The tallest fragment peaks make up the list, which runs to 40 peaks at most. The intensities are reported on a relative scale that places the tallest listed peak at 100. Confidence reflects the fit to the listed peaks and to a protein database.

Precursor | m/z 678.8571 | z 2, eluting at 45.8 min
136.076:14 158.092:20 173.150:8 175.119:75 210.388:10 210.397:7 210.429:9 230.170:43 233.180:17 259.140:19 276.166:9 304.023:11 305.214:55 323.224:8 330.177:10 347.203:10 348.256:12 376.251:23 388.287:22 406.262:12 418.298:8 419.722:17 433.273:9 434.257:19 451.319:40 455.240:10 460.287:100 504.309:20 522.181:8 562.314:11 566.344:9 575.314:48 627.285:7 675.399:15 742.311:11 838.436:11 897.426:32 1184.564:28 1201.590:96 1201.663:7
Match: (tmtpro)-AQYDDIATR
Est. probability: 99%
PTMs: a TMTpro tag on the N-terminus
Precursor error: -0.7 ppm
Bonds covered: 7 of 8
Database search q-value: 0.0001
Measured neutral mass: 1355.700 Da
Residues the ladder does not order: Y3-D4
Interpreted peaks:
460.287 y(4)
175.119 y(1)
305.214 cleaved tag
575.314 y(5)
897.426 b(5)
376.251 b(1)
158.092 y(1)-NH3
504.309 b(2)
259.140 y(2)-NH3
136.076 immonium Y
348.256 a(1)
347.203 y(3)
330.177 y(3)-NH3
276.166 y(2)
522.181 int. QYDD

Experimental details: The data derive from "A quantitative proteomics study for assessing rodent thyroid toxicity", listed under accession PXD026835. Organism(s): Rattus norvegicus. Experimental condition: strain: Wistar (RjHan:WI), male; material: liver; fraction: 2. Enzymatic digestion was performed using trypsin. MS2 spectra: HCD, acquired on Q Exactive HF.